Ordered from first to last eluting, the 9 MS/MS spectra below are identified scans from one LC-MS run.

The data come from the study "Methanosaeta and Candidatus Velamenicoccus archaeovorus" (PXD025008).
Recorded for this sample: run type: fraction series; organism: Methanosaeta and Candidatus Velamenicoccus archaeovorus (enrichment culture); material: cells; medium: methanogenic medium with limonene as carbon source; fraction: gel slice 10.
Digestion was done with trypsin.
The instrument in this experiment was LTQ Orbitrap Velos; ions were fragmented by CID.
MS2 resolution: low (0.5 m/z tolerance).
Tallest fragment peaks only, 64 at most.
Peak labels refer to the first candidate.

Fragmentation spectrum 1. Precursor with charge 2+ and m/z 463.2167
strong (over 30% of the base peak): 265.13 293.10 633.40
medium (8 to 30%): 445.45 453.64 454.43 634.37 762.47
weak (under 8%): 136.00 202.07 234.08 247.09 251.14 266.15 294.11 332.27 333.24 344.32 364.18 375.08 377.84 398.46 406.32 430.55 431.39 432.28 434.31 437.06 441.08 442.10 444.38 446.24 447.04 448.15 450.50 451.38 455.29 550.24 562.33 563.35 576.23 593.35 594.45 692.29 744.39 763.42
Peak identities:
y2 234.08
y3 333.24
y5 562.33
y6 633.40
y7 762.47
b2 293.10
b3 364.18
b5 593.35
a2 265.13
p-H2O++ 454.43
y5 13C 563.35
b5 13C 594.45
y6 13C 634.37
y7 13C 763.42
Best hit: YEANDVSK
Est. probability: 99%
Matched intensity: 74%
Backbone bonds with an ion: 5 of 7
Order not fixed by the main ion series: N4-D5, S7-K8

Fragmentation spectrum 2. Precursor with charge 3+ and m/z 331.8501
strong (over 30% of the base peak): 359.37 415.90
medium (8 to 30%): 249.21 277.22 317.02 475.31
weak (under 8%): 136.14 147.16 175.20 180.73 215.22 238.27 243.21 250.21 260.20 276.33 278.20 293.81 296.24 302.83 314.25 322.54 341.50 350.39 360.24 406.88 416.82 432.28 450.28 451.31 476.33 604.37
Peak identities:
y3++ 180.73
y4 475.31
y4++ 238.27
y5 604.37
y5++ 302.83
y6++ 359.37
y7++ 415.90
b2 277.22
y5-H2O++ 293.81
y6-H2O++ 350.39
a2 249.21
y4 13C 476.33
Best hit: YLLEN(+0.98)GRK
Est. probability: 99%
Matched intensity: 79%
Backbone bonds with an ion: 5 of 7
Order not fixed by the main ion series: G6-K8

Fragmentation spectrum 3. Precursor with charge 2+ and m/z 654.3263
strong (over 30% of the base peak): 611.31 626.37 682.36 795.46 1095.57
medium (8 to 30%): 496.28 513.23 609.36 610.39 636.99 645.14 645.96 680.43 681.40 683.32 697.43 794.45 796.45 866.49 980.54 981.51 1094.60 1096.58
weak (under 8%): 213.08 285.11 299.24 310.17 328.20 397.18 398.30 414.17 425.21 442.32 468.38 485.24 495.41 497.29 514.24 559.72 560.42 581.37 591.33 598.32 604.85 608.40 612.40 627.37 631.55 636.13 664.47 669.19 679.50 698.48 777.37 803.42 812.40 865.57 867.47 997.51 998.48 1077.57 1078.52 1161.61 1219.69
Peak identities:
y5 611.31
y6 682.36
y7 795.46
y8 866.49
y9 980.54
y10 1095.57
y11++ 604.85
b2 213.08
b3 328.20
b4 442.32
b5 513.23
b6 626.37
b7 697.43
b8 812.40
b10 998.48
b11 1161.61
y7-H2O 777.37
y10-H2O 1077.57
y10-NH3 1078.52
b4-NH3 425.21
b5-H2O 495.41
b6-H2O 608.40
b6-NH3 609.36
b7-H2O 679.50
b7-NH3 680.43
b8-H2O 794.45
a5 485.24
y4 or b5-NH3 496.28
p-H2O++ 645.14
b5 13C 514.24
b6-NH3 13C 610.39
y5 13C 612.40
b6 13C 627.37
y6 13C 683.32
b7 13C 698.48
y7 13C 796.45
y8 13C 867.47
y10 13C 1096.58
Best hit: VLDNAIAN(+0.98)GEYK
Est. probability: 95%
Matched intensity: 80%
Backbone bonds with an ion: 10 of 11
Order not fixed by the main ion series: G9-E10

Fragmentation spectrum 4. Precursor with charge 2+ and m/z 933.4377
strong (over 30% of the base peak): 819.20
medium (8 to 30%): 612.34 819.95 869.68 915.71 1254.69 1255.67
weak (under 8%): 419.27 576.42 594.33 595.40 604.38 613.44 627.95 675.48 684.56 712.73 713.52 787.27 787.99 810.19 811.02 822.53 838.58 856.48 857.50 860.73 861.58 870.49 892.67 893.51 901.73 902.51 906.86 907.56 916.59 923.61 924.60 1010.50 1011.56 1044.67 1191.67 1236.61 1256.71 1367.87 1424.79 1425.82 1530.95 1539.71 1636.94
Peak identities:
y7 604.38
y11 1010.50
y13 1254.69
y13++ 627.95
y15 1424.79
y17++ 819.20
y18++ 869.68
b7 612.34
y17-H2O++ 810.19
b7-H2O 594.33
a10 915.71
p-H2O++ 924.60
b7 13C 613.44
y11 13C 1011.56
y13 13C 1255.67
y15 13C 1425.82
Best hit: GATPN(+0.98)GLPFSTM(+15.99)AGQTGGGK
Est. probability: 98%
Matched intensity: 70%
Backbone bonds with an ion: 6 of 19
Order not fixed by the main ion series: G1-A2, P4-N5, G6-L7, P8-F9, S10-A13, G14-K20

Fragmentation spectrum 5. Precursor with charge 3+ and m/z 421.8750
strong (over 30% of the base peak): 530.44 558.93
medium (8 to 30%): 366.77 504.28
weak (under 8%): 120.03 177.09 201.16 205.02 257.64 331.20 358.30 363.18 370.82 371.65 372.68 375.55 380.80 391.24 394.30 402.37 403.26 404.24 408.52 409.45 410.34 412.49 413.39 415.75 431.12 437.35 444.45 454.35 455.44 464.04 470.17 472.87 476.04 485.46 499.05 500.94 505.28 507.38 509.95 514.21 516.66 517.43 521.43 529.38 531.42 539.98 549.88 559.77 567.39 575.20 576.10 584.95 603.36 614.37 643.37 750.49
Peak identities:
y3 391.24
y4 504.28
y5 603.36
y8++ 472.87
y9++ 530.44
y10++ 558.93
b2 205.02
b5 514.21
b6++ 331.20
b7++ 380.80
b8++ 437.35
y6-H2O++ 366.77
a2 177.09
y4 13C 505.28
Best hit: FGN(+0.98)GHFVLSER
Est. probability: 98%
Matched intensity: 69%
Backbone bonds with an ion: 7 of 10
Order not fixed by the main ion series: G4-H5, S9-R11

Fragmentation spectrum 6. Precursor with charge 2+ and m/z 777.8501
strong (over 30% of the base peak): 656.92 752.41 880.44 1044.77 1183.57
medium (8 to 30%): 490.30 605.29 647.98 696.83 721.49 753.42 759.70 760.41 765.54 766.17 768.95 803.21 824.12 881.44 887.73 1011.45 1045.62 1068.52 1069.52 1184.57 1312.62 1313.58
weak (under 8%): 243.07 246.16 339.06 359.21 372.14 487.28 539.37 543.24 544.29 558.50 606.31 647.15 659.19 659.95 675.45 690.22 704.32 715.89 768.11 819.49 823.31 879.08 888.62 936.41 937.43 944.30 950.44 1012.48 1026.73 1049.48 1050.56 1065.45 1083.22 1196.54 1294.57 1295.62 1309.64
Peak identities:
y2 246.16
y3 359.21
y4 490.30
y5 605.29
y6 752.41
y7 880.44
y8 1011.45
y9 1068.52
y10 1183.57
y11 1312.62
y11++ 656.92
y12++ 721.49
b2 243.07
b3 372.14
b4 487.28
b5 544.29
b7 803.21
b8 950.44
b9 1065.45
b10 1196.54
b11 1309.64
y11-H2O 1294.57
y11-H2O++ 647.98
p-H2O++ 768.95
y5 13C 606.31
y6 13C 753.42
y7 13C 881.44
y8 13C 1012.48
y9 13C 1069.52
y10 13C 1184.57
y11 13C 1313.58
Best hit: LEEN(+0.98)GMQFDMLAR
Est. probability: 99%
Matched intensity: 63%
Backbone bonds with an ion: 11 of 12
Order not fixed by the main ion series: A12-R13

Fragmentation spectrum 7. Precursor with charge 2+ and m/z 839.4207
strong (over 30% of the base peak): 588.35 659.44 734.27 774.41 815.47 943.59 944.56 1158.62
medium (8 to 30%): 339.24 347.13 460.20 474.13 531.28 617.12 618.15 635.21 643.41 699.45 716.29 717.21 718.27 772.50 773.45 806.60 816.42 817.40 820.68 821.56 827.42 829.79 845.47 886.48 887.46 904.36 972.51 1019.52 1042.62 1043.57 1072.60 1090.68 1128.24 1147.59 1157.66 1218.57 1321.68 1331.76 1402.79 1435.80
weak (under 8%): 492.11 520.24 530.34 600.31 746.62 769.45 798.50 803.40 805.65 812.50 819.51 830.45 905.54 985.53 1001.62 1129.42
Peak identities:
y3 347.13
y4 460.20
y5 531.28
y6 588.35
y7 659.44
y8 774.41
y9 845.47
y10 944.56
y11 1043.57
y12 1158.62
y13 1321.68
y14 1435.80
b4 520.24
b5 635.21
b6 734.27
b8 904.36
b9 1019.52
b11 1147.59
b12 1218.57
b13 1331.76
b14 1402.79
y9-H2O 827.42
b3-H2O 339.24
b6-H2O 716.29
b7-H2O 815.47
b8-H2O 886.48
b8-NH3 887.46
b9-H2O 1001.62
b10-H2O 1072.60
p-H2O++ 830.45
b6-H2O 13C 717.21
b8 13C 905.54
Best hit: ELNYDVVAN(+0.98)AGALAEK
Est. probability: 99%
Matched intensity: 63%
Backbone bonds with an ion: 13 of 15
Order not fixed by the main ion series: E1-L2, E15-K16

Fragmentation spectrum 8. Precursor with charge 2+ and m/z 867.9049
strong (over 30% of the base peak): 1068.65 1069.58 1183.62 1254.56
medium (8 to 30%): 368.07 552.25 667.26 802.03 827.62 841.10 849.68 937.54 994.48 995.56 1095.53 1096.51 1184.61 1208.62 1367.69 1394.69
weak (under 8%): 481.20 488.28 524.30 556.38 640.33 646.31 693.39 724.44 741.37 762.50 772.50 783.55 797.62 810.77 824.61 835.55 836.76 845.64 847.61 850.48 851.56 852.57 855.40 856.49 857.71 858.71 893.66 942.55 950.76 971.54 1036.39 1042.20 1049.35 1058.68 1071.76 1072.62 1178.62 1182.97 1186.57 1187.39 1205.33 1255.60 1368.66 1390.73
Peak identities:
y5 693.39
y6 856.49
y7 971.54
y8 1068.65
y9 1183.62
y10 1254.56
y11 1367.69
b3 368.07
b4 481.20
b5 552.25
b6 667.26
b10-H2O 1187.39
a5 524.30
y8 13C 1069.58
y9 13C 1184.61
y10 13C 1255.60
y11 13C 1368.66
Best hit: M(+15.99)GYLADPDYYLEIR
Est. probability: 99%
Matched intensity: 47%
Backbone bonds with an ion: 7 of 13
Order not fixed by the main ion series: M1-Y3, Y10-R14

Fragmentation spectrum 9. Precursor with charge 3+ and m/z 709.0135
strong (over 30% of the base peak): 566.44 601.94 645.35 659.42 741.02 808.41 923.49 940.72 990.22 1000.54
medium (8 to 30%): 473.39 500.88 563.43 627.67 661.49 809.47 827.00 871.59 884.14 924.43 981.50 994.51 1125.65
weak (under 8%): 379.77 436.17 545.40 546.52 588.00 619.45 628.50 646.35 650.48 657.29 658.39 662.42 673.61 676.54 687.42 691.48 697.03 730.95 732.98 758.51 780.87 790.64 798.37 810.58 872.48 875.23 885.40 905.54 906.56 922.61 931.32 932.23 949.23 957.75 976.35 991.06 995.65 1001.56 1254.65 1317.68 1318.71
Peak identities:
y4 473.39
y6 645.35
y7 808.41
y8 923.49
y9 994.51
y10 1125.65
y10++ 563.43
y11 1254.65
y11++ 627.67
y13++ 732.98
b5 661.49
b6 758.51
b6++ 379.77
b7 871.59
b8 1000.54
b8++ 500.88
b9++ 566.44
b10++ 601.94
b11 1317.68
b11++ 659.42
b12++ 741.02
b13++ 798.37
b14++ 827.00
b15++ 884.14
b16++ 940.72
b17++ 990.22
y8-H2O 905.54
y6 13C 646.35
b5 13C 662.42
y7 13C 809.47
b7 13C 872.48
y8 13C 924.43
y9 13C 995.65
b8 13C 1001.56
b11 13C 1318.71
Best hit: REFLDPIEMADYN(+0.98)GNLVK
Est. probability: 98%
Matched intensity: 84%
Backbone bonds with an ion: 13 of 17
Order not fixed by the main ion series: R1-D5